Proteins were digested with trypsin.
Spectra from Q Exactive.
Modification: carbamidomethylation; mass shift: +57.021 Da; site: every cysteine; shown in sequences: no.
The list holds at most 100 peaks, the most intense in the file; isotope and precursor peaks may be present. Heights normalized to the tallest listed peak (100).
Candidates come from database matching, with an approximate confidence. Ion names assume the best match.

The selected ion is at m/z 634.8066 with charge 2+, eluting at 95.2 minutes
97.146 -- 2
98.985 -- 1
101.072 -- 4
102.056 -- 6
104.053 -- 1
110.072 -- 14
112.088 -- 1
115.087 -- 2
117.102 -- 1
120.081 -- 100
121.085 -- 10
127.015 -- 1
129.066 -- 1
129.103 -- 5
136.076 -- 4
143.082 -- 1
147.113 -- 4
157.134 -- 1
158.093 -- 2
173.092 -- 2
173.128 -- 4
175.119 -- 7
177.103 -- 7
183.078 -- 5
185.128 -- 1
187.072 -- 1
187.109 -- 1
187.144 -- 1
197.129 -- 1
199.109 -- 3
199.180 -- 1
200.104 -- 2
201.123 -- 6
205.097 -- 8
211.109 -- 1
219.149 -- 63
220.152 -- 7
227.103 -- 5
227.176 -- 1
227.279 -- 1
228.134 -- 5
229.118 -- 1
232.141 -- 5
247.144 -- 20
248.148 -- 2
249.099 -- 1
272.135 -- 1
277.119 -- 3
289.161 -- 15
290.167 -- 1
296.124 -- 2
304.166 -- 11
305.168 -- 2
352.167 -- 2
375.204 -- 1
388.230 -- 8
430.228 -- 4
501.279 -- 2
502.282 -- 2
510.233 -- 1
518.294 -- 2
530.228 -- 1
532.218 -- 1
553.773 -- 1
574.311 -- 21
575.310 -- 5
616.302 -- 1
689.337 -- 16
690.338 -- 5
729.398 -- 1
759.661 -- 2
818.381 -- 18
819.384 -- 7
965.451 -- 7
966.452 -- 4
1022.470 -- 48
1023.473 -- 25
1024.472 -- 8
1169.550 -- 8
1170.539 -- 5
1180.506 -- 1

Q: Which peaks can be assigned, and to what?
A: 175.119 is y1 +R, 232.141 is y2 +G, 289.161 is y3 +G, 388.230 is y4 +V, 574.311 is y5 +W, 689.337 is y6 +D, 818.381 is y7 +E, 965.451 is y8 +F, 1022.470 is y9 +G, 247.144 is b2 +VF, 304.166 is b3 +G, 158.093 is y1-17, 272.135 is y3-17, 219.149 is a2, 177.103 is int FG-28, 205.097 is int FG, 277.119 is int FE, 352.167 is int FGF, 530.228 is int EDWV, 102.056 is imm. E, 112.088 is imm. R-17, 120.081 is imm. F, 121.085 is imm. F+i, 220.152 is a2+i, 248.148 is b2+i, 290.167 is y3+i, 305.168 is b3+i, 575.310 is y5+i, 690.338 is y6+i, 819.384 is y7+i, 966.452 is y8+i, 1023.473 is y9+i, 1024.472 is y9+2i

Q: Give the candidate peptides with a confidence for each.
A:
1) VFGFEDWVGGR | 99%